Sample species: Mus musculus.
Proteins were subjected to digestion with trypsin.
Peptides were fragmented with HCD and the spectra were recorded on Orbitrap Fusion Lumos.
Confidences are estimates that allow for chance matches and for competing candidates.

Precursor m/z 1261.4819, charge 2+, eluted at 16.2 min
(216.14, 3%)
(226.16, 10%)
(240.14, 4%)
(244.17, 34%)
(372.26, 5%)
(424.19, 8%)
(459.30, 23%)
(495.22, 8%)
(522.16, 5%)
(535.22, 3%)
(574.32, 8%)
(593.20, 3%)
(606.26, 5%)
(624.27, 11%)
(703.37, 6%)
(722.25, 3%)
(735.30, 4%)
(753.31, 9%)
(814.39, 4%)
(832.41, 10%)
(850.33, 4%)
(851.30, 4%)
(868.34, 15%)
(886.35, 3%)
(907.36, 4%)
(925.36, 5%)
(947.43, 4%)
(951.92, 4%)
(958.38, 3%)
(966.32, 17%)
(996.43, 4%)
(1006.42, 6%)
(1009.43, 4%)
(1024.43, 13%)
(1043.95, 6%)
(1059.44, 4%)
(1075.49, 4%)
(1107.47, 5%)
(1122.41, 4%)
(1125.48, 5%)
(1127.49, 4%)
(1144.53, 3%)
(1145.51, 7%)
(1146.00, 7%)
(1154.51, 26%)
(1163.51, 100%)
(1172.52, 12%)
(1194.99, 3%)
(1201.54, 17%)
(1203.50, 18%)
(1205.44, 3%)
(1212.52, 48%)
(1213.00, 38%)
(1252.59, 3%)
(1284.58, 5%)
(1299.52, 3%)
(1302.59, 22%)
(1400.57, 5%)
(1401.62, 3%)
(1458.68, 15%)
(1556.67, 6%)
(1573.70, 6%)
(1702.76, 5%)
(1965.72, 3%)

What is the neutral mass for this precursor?
Subtract 1.00728 from the m/z and multiply the result by 2: 2520.949 Da.

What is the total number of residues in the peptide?
The peptide has 22 residues.

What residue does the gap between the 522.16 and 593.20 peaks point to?
Spacing 71.04 -> alanine (A), residue mass 71.04.

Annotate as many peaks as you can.
216.14 int. SK
226.16 y2-H2O
240.14 b2
244.17 y2
372.26 y3
424.19 b4-H3PO4
459.30 y4
495.22 b5-H3PO4
522.16 b4
574.32 y5
593.20 b5
624.27 b6-H3PO4
703.37 y6
722.25 b6
753.31 b7-H3PO4
814.39 y7-H2O
832.41 y7
851.30 b7
868.34 b8-H3PO4
925.36 b9-H3PO4
947.43 y8
951.92 y18-H3PO4(2+)
966.32 b8
1009.43 y19-H3PO4(2+)
1024.43 b10-H3PO4
1075.49 y9
1122.41 b10
1125.48 b11-H3PO4
1144.53 y10-H3PO4
1201.54 y11-H3PO4
1205.44 b11-H2O
1299.52 y11
1302.59 y12-H3PO4
1400.57 y12
1458.68 y14-H3PO4
1556.67 y14
1573.70 y15-H3PO4
1702.76 y16-H3PO4
1965.72 b18-H3PO4

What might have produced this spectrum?
[Gln->pyro-Glu]-QKS[Phospho]DAEEDGVTGS[Phospho]QDEEDSKPK, 99%

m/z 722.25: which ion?
m/z 722.25 is identified as b6, representing the first 6 residues (QKSDAE), charge 1+.

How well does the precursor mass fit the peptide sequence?
The expected m/z is 1261.4782, making the error +2.9 ppm.